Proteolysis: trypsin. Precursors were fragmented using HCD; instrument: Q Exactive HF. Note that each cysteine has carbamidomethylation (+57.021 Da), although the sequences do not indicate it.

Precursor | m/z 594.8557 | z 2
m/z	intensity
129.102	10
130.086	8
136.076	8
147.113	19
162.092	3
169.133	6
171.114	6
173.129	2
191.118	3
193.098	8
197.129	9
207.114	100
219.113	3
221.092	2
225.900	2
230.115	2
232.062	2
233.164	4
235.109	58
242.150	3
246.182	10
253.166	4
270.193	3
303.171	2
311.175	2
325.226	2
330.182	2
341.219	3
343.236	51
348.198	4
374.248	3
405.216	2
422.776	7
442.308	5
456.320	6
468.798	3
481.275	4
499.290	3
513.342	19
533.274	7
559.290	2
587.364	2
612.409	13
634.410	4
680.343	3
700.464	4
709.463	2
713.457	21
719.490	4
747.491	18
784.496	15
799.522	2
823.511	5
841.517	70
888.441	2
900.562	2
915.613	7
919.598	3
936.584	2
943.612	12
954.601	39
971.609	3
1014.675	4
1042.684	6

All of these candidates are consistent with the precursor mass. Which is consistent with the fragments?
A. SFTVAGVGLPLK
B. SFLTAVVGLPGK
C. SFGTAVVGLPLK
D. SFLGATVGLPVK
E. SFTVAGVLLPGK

SFLGATVGLPVK (D).

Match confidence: very strong
Fragment annotation:
y1-H2O: 129.102
y1-NH3: 130.086
y1: 147.113
int PV-CO: 169.133
int LG: 171.114
int PV: 197.129
a2: 207.114
int GAT: 230.115
b2: 235.109
int LGA: 242.150
y2: 246.182
y3-H2O: 325.226
b3-H2O: 330.182
y3: 343.236
b4: 405.216
y4: 456.320
y10-H2O²⁺: 468.798
y5: 513.342
b6-H2O: 559.290
y6: 612.409
y7: 713.457
y8: 784.496
y9-H2O: 823.511
y9: 841.517
y10-H2O: 936.584
y10: 954.601